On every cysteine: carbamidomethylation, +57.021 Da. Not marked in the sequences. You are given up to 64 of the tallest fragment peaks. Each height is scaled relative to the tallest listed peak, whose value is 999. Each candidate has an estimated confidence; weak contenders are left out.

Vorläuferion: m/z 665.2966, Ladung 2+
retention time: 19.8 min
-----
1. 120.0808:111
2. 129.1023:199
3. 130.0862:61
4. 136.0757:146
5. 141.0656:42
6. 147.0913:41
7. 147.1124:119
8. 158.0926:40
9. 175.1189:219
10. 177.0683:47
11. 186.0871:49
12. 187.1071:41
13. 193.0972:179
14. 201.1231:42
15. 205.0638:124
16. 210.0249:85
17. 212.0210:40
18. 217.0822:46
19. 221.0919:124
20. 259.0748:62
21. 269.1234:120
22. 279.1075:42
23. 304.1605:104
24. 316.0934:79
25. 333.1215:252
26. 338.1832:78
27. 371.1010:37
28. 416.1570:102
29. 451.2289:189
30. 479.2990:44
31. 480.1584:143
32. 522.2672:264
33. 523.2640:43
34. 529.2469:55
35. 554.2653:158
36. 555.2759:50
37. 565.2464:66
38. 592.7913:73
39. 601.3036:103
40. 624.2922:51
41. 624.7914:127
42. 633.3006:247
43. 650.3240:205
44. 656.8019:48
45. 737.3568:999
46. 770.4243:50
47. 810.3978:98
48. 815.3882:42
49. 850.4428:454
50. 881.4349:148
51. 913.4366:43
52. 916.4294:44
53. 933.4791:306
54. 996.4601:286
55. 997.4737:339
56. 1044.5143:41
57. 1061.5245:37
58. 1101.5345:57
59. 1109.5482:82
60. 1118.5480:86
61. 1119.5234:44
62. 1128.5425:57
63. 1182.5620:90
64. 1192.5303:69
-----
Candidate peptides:
  M(ox)GQM(ox)ISQAFER: strong
Formula: C54H88N16O19S2
Calculated mass: 1328.5853 Da
Share of listed intensity explained: 61%
Residues the ladder does not order: none
Explained peaks:
-----
1. 120.0808:111 imm. F
2. 129.1023:199 unknown
3. 130.0862:61 unknown
4. 136.0757:146 unknown
5. 141.0656:42 b2-CH4SO
6. 147.0913:41 unknown
7. 147.1124:119 unknown
8. 158.0926:40 y1-NH3
9. 175.1189:219 y1
10. 177.0683:47 a2
11. 186.0871:49 int(GQ)
12. 187.1071:41 unknown
13. 193.0972:179 unknown
14. 201.1231:42 int(IS)
15. 205.0638:124 b2
16. 210.0249:85 unknown
17. 212.0210:40 unknown
18. 217.0822:46 unknown
19. 221.0919:124 unknown
20. 259.0748:62 unknown
21. 269.1234:120 b3-CH4SO
22. 279.1075:42 unknown
23. 304.1605:104 y2
24. 316.0934:79 b3-NH3
25. 333.1215:252 b3
26. 338.1832:78 unknown
27. 371.1010:37 unknown
28. 416.1570:102 b4-CH4SO
29. 451.2289:189 y3
30. 479.2990:44 unknown
31. 480.1584:143 b4
32. 522.2672:264 y4
33. 523.2640:43 unknown
34. 529.2469:55 b5-CH4SO
35. 554.2653:158 y9-H2O 2+
36. 555.2759:50 unknown
37. 565.2464:66 unknown
38. 592.7913:73 unknown
39. 601.3036:103 unknown
40. 624.2922:51 unknown
41. 624.7914:127 unknown
42. 633.3006:247 y5-NH3
43. 650.3240:205 y5
44. 656.8019:48 unknown
45. 737.3568:999 y6
46. 770.4243:50 unknown
47. 810.3978:98 unknown
48. 815.3882:42 unknown
49. 850.4428:454 y7
50. 881.4349:148 unknown
51. 913.4366:43 unknown
52. 916.4294:44 unknown
53. 933.4791:306 y8-CH4SO
54. 996.4601:286 unknown
55. 997.4737:339 y8
56. 1044.5143:41 unknown
57. 1061.5245:37 unknown
58. 1101.5345:57 unknown
59. 1109.5482:82 unknown
60. 1118.5480:86 unknown
61. 1119.5234:44 unknown
62. 1128.5425:57 unknown
63. 1182.5620:90 y10
64. 1192.5303:69 unknown
-----
Further peaks fit a co-eluting peptide: GYIDASEDGFKK [z=2] - 147.1124: y1, 221.0919: b2, 479.2990: y4, 810.3978: y7, 881.4349: y8, 996.4601: y9, 1109.5482: y10

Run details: Protein cleavage by trypsin. Fragmentation mode: HCD.